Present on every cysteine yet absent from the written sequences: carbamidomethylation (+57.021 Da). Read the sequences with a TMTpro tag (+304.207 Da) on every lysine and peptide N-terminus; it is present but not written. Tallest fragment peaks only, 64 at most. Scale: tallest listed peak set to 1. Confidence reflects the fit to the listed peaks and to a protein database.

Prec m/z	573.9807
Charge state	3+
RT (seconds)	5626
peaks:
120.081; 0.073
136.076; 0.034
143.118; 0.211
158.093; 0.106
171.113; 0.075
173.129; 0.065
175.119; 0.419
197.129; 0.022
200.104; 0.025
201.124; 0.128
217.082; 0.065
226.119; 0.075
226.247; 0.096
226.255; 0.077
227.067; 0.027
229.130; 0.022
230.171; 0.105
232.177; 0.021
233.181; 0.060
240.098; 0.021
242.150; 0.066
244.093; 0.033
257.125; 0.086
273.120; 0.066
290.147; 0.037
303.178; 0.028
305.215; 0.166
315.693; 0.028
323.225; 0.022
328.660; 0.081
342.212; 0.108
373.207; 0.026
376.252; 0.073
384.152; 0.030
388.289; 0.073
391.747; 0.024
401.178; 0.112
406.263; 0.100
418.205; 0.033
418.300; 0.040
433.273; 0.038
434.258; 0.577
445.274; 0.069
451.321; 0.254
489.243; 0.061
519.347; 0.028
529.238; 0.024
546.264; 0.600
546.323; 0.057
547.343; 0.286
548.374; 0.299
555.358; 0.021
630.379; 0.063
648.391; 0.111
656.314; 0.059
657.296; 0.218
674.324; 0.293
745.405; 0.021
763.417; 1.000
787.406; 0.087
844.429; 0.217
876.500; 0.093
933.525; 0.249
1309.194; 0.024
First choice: EITDIGLQGAQDR [99%]
Mods: only the fixed ones | Elemental formula: C66[13C]7H123N19[15N]2O26 | Calculated mass: 1718.9124 Da | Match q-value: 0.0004
Explained peaks: int IG-CO (143.12); y1-NH3 (158.09); int IG (171.11); y1 (175.12); int AQ (200.10); int TD (217.08); int LQ (242.15); int QD (244.09); int QGA (257.13); y2-NH3 (273.12); y2 (290.15); tag ion (305.22); y6-H2O²⁺ (328.66); y3-NH3 (401.18); a1 (406.26); y3 (418.21); b1 (434.26); y4 (489.24); a2 (519.35); y5-NH3 (529.24); y5 (546.26); b2 (547.34); b3-H2O (630.38); b3 (648.39); y6-H2O (656.31); y6-NH3 (657.30); y6 (674.32); b4-H2O (745.41); b4 (763.42); y7 (787.41); y8 (844.43); b5 (876.50); b6 (933.53)

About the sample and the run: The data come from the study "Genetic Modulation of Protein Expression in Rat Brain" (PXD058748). Source species: Rattus norvegicus. Sample details: material: whole brain. The protease here was trypsin. Fragmentation was carried out by HCD, with Orbitrap Fusion as the instrument.